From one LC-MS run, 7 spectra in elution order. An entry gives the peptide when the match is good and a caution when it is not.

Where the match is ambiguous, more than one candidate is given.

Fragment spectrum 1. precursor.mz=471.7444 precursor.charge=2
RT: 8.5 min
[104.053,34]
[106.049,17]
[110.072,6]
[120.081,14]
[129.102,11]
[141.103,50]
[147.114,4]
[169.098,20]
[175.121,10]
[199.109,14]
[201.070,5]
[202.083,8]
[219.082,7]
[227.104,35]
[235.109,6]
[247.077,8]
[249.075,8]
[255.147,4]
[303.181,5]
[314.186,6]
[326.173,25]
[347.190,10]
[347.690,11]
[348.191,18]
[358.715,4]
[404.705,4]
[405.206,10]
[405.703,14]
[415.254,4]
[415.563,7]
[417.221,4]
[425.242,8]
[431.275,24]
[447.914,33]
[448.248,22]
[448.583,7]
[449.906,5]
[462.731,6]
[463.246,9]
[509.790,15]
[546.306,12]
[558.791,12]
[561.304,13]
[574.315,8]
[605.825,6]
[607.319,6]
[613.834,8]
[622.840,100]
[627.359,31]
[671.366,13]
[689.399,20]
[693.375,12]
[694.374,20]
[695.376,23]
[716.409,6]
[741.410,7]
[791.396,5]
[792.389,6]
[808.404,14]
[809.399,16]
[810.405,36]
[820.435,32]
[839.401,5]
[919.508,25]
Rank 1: NSNPLQNR
Estimated probability: 0.90
Peak assignments: 175.121 is y1 | 202.083 is b2 | 314.186 is y5^2 | 417.221 is y3 | 462.731 is prec-H2O^2 | 627.359 is y5 | 741.410 is y6
Looks chimeric with: MDFDQRK/2 at m/z 470.22, with 147.114 is y1 | 247.077 is b2 | 431.275 is y3 | 546.306 is y4 | 693.375 is y5 | 808.404 is y6

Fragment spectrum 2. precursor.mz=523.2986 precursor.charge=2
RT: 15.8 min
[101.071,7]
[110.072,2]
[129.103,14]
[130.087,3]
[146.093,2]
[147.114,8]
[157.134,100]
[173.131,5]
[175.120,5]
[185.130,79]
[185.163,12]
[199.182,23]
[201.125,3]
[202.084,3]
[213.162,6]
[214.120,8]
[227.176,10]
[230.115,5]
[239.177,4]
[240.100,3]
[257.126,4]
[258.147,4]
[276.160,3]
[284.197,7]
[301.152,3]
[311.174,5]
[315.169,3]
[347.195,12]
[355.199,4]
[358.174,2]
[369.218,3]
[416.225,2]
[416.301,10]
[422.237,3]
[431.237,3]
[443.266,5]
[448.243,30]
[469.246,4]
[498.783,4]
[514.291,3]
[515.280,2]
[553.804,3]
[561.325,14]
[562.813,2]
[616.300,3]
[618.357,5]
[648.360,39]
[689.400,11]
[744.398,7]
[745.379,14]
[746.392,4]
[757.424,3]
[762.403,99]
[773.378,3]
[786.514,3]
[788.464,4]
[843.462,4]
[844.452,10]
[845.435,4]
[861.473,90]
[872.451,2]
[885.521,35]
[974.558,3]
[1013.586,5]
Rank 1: ALVNSITAEK
Estimated probability: 0.99
Peak assignments: 129.103 is y1-H2O | 130.087 is y1-NH3 | 147.114 is y1 | 157.134 is a2 | 173.131 is internal SI-CO | 185.130 is b2 | 201.125 is internal SI | 202.084 is internal NS | 213.162 is internal LV | 214.120 is internal VN | 258.147 is y2-H2O | 276.160 is y2 | 284.197 is b3 | 301.152 is internal VNS | 315.169 is internal NSI | 347.195 is y3 | 422.237 is y8-H2O^2 | 431.237 is y8^2 | 448.243 is y4 | 514.291 is prec-H2O^2 | 561.325 is y5 | 648.360 is y6 | 744.398 is y7-H2O | 745.379 is y7-NH3 | 762.403 is y7 | 843.462 is y8-H2O | 844.452 is y8-NH3 | 861.473 is y8 | 974.558 is y9
Looks chimeric with: LIVTQQPVASDIRK/3 at m/z 523.31, with 227.176 is b2 | 416.301 is y3 | 618.357 is y5 | 689.400 is y6 | 788.464 is y7 | 885.521 is y8 | 1013.586 is y9

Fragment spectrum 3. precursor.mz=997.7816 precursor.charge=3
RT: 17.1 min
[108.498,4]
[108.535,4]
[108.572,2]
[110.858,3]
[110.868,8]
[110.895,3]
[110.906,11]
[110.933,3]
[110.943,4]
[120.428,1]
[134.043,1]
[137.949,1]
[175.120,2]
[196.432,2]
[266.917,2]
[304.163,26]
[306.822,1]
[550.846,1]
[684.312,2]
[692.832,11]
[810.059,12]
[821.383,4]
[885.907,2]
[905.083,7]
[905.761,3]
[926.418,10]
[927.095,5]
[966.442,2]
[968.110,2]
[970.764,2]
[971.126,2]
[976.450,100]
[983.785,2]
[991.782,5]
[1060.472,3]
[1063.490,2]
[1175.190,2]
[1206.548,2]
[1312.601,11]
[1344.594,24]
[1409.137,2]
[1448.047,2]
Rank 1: VDM[+15.9949]SDWVSREEAGEPARPAAGSGSGGDER
Estimated probability: 0.60
Peak assignments: 175.120 is y1 | 304.163 is y2 | 684.312 is y15-NH3^2 | 692.832 is y15^2 | 821.383 is y18^2 | 885.907 is y19^2 | 926.418 is y27^3 | 966.442 is b17^2 | 976.450 is prec-CH4SO^3 | 991.782 is prec-H2O^3 | 1060.472 is y12 | 1063.490 is y22-NH3^2 | 1344.594 is b27^2

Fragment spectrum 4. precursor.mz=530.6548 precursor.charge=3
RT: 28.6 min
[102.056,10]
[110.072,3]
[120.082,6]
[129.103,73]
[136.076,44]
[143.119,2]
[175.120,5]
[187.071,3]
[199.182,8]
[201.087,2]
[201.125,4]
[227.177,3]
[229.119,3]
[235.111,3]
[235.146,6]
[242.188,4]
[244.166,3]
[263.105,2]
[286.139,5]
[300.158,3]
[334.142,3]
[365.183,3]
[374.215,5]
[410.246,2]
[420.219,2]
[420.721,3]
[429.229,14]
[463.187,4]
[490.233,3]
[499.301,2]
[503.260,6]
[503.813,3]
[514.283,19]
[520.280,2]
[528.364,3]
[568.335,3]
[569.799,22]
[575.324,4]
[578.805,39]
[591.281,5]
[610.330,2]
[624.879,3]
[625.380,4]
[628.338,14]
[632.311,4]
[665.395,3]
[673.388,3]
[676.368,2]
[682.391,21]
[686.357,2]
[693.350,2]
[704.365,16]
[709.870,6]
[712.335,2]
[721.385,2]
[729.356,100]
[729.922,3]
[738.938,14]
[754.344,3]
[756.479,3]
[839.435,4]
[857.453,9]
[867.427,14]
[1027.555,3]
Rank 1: ILDIEHLLDRKPK
Estimated probability: 0.90
Peak assignments: 102.056 is E immonium | 110.072 is H immonium | 129.103 is y1-H2O | 199.182 is a2 | 227.177 is b2 | 244.166 is y2 | 503.813 is y8^2 | 528.364 is y4 | 568.335 is y9^2 | 624.879 is y10^2 | 625.380 is y5-H2O | 673.388 is y11-H2O^2 | 682.391 is y11^2 | 721.385 is b6 | 729.922 is y12-H2O^2 | 738.938 is y12^2 | 756.479 is y6
Looks chimeric with: IKDFAEYVEGLKPEEAQR/4 at m/z 531.28, with 175.120 is y1 | 242.188 is b2 | 374.215 is y3 | 503.260 is y4 | 575.324 is b5 | 704.365 is b6 | 729.356 is y6 | 857.453 is y7 | 867.427 is b7 | 1027.555 is y9

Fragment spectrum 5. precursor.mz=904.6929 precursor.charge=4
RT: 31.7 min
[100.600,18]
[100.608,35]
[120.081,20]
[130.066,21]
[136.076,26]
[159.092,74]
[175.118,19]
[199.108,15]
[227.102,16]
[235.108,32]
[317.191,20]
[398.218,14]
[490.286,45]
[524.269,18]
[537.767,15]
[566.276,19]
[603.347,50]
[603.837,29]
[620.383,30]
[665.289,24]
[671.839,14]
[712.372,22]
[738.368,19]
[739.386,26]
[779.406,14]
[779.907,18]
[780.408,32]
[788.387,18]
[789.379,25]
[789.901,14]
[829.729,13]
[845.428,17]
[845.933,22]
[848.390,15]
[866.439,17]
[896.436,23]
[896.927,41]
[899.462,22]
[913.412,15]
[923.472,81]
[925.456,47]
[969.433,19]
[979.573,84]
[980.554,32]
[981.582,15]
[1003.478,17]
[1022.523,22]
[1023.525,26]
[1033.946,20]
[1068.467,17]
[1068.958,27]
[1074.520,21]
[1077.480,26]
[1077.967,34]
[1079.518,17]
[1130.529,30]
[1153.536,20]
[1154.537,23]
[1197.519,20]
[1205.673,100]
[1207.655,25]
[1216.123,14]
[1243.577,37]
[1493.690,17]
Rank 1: LFHKQEGYAGPESSYENESWAPEPYVGLFRK
Estimated probability: 0.90
Peak assignments: 120.081 is F immonium | 136.076 is Y immonium | 159.092 is W immonium | 398.218 is b3 | 490.286 is y8^2 | 537.767 is b9^2 | 566.276 is b10^2 | 603.347 is y10^2 | 620.383 is y5 | 969.433 is b17^2 | 979.573 is y8 | 1003.478 is b8 | 1033.946 is b18^2 | 1068.467 is b19-H2O^2 | 1068.958 is b19-NH3^2 | 1074.520 is b9 | 1077.480 is b19^2 | 1197.519 is b21-NH3^2 | 1205.673 is y10

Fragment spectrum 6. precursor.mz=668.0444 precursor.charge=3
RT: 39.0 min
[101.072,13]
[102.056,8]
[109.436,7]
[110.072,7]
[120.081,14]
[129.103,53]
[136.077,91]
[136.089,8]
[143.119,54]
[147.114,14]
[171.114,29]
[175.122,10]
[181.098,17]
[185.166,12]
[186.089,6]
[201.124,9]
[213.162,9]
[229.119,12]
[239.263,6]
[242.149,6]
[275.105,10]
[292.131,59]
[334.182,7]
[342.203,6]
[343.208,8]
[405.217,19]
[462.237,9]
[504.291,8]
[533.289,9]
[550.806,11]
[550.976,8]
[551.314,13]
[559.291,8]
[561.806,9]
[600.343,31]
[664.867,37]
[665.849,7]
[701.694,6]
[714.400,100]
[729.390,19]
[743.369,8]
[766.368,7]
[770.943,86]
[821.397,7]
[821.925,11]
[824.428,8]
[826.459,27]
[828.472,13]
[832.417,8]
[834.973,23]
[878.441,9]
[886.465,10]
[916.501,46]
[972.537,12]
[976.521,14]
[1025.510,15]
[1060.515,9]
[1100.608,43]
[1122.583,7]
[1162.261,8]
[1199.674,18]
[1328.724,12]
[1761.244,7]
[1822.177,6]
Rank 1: AVYQIVEVGAEVLREQAK
Estimated probability: 0.99
Peak assignments: 101.072 is Q immonium | 102.056 is E immonium | 129.103 is y1-H2O | 136.077 is Y immonium | 143.119 is a2 | 147.114 is y1 | 171.114 is b2 | 185.166 is internal IV-CO | 201.124 is y2-NH3 | 213.162 is internal IV | 229.119 is internal VE | 242.149 is internal QI | 292.131 is internal YQ | 334.182 is b3 | 342.203 is internal IVE | 405.217 is internal YQI | 462.237 is b4 | 550.806 is y10^2 | 600.343 is y11^2 | 664.867 is y12^2 | 714.400 is y13^2 | 770.943 is y14^2 | 826.459 is y15-NH3^2 | 834.973 is y15^2 | 916.501 is y16^2 | 1100.608 is y10 | 1199.674 is y11 | 1328.724 is y12

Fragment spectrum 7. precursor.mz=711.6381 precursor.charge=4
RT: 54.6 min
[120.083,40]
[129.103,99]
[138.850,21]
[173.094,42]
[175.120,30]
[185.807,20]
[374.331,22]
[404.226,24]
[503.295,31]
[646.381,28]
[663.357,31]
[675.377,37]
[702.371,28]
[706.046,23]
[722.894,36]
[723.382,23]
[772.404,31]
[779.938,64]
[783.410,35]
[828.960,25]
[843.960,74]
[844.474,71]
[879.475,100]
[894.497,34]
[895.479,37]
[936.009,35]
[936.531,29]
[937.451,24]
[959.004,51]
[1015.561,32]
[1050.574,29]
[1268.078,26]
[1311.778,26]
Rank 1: ATLTDELASAIAELEDEKVLDLVQTR
Estimated probability: 0.90
Peak assignments: 173.094 is b2 | 175.120 is y1 | 404.226 is y3 | 503.295 is y4 | 722.894 is y12^2 | 843.960 is y14^2 | 844.474 is y7 | 879.475 is y15^2 | 936.009 is y16^2 | 1050.574 is y19^2

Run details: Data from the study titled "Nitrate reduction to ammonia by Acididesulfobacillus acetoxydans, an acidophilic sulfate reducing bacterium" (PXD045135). The sample was obtained from Acididesulfobacillus acetoxydans. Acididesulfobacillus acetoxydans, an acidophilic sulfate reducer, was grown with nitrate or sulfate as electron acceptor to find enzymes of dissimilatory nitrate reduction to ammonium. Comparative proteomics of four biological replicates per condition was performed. Proteolysis was carried out with trypsin. The mass spectrometer used was Orbitrap Exploris 480, with HCD as the fragmentation method.